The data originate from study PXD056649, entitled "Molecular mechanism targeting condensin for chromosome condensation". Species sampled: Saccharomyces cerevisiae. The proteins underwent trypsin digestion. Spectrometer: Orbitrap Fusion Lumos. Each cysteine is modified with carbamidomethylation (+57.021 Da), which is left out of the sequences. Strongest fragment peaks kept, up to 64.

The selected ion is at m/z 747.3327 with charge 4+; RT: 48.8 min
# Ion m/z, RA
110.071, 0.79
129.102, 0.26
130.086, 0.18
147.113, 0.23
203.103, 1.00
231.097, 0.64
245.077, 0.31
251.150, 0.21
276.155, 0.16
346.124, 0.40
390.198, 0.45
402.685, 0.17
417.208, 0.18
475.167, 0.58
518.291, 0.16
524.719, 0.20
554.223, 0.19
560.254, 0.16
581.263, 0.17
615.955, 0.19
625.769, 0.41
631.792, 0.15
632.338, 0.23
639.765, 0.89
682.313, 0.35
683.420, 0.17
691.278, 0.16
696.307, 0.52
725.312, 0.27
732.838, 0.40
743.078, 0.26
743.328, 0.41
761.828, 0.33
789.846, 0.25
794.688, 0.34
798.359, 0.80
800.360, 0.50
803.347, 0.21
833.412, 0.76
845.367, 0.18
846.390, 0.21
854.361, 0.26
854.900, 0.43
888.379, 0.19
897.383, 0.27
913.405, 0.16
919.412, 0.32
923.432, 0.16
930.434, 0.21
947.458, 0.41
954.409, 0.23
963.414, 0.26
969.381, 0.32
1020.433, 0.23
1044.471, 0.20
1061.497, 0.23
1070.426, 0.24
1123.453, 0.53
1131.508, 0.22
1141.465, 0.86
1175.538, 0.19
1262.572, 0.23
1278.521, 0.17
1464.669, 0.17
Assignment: TEDEIHEDTAHLMTTSNNNSNNKNEK
Confidence: 99%
Modifications: none; Calculated monoisotopic mass: 2985.3006 Da; Precursor mass error: +0.4 ppm; Bond coverage: 23 of 25; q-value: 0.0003; Neutral mass: 2985.302 Da; Order not fixed by the main ion series: T1-E2, S20-N21
Peak assignments: 110.071 is H immonium; 129.102 is y1-H2O; 130.086 is y1-NH3; 147.113 is y1; 203.103 is a2; 231.097 is b2; 245.077 is internal ED; 251.150 is internal IH; 276.155 is y2; 346.124 is b3; 390.198 is y3; 417.208 is y7(2+); 475.167 is b4; 518.291 is y4; 615.955 is y16(3+); 631.792 is y11(2+); 632.338 is y5; 639.765 is b11(2+); 682.313 is y12(2+); 696.307 is b12(2+); 725.312 is b6; 732.838 is y13(2+); 743.078 is prec-NH3(4+); 743.328 is prec-NH3(4+) isotope; 761.828 is b13(2+); 789.846 is y14-NH3(2+); 798.359 is y14(2+); 800.360 is y21(3+); 803.347 is b14-H2O(2+); 833.412 is y7; 846.390 is y15-NH3(2+); 854.361 is b7; 854.900 is y15(2+); 897.383 is b16-H2O(2+); 919.412 is y24(3+); 923.432 is y16(2+); 930.434 is y8-NH3; 947.458 is y8; 954.409 is b17-H2O(2+); 963.414 is b17(2+); 969.381 is b8; 1020.433 is b18(2+); 1044.471 is y9-NH3; 1061.497 is y9; 1070.426 is b9; 1123.453 is b10-H2O; 1131.508 is y20(2+); 1141.465 is b10; 1175.538 is y10; 1262.572 is y11; 1278.521 is b11; 1464.669 is y13